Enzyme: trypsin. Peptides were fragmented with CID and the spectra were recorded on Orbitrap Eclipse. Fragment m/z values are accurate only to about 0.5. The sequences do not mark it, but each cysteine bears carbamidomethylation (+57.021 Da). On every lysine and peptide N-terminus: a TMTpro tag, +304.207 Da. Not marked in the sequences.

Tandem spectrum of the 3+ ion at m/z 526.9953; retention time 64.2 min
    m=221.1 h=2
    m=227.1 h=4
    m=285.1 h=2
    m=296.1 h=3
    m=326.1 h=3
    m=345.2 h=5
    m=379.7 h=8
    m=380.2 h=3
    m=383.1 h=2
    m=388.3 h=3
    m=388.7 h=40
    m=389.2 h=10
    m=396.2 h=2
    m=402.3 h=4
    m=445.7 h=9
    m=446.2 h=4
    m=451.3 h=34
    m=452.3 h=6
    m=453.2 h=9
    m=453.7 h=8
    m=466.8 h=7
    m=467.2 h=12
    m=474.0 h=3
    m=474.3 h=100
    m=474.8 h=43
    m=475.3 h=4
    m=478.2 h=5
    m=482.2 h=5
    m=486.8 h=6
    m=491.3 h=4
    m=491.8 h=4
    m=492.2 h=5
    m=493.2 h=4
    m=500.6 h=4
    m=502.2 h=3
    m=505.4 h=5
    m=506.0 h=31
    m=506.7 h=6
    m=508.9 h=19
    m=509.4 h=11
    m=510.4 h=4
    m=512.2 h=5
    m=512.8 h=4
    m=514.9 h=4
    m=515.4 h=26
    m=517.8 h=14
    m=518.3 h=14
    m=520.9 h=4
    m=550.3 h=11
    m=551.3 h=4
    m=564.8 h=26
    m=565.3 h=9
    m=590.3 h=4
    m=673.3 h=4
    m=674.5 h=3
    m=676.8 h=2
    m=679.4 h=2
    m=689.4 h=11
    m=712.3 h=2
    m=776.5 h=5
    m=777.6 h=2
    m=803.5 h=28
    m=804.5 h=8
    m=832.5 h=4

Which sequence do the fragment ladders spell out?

Precursor m/z 526.9953, charge 3+, neutral mass 1577.964 Da.

y-ion series, C-terminus onward, starting at 19.018 (water plus a proton):
y1 451.3: +432.3 = K(+304.21)
y2 550.3: +99.0 = V
y3 679.4: +129.1 = E
y4 776.5: +97.1 = P
Subtract the last y ion from the whole peptide (MH+): 802.5 = residues left unassigned

Reading the b ions from the N-terminus, with a proton (1.007) as the start:
b ion 590.3: +589.3 = tentatively E + R, or V + W, after taking off the terminal +304.21, order unknown
b ion 689.4: +99.1 = V
b ion 803.5: +114.1 = N

Sequence with mass gaps: (589.3 Da)VNPEVK.

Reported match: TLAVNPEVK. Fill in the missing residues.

Gap 589.3 -> [TMTpro]-TLA (589.376)
The peptide's calculated mass is 1577.964 Da.

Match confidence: confident, 99%
Peak labels: 388.7 y4 2+, 445.7 y5 2+, 451.3 y1, 452.3 y1 M+1, 515.4 b7 2+, 550.3 y2, 551.3 y2 M+1, 564.8 b8 2+, 590.3 b3, 679.4 y3, 689.4 b4, 776.5 y4, 777.6 y4 M+1, 803.5 b5, 804.5 b5 M+1